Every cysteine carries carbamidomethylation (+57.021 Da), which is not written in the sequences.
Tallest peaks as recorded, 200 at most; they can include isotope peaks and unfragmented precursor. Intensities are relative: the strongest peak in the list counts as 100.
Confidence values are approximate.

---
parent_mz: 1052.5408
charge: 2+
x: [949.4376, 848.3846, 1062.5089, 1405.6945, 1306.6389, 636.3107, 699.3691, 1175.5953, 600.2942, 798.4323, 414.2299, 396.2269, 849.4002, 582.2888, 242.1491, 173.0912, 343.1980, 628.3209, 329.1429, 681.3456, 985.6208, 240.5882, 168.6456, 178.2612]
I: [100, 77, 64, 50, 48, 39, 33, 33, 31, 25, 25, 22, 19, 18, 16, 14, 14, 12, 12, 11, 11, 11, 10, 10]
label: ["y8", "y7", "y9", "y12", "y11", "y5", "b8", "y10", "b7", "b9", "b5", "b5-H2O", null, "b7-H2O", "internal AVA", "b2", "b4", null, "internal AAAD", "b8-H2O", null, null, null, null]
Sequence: TAVAAADVVMILTPDEFQGR
Estimated confidence: 0.99
Next best: none
Mods: none
Calculated monoisotopic mass: 2103.0670 Da
Mass error: +0.0 ppm
Explained intensity: 90%
Cleavages seen: 11 of 19
Measured neutral mass: 2103.067 Da

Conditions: Peptides were produced with trypsin as the protease. Measured on Orbitrap Fusion. Multiply charged fragments may be listed at their singly charged m/z, since the data were charge-deconvoluted.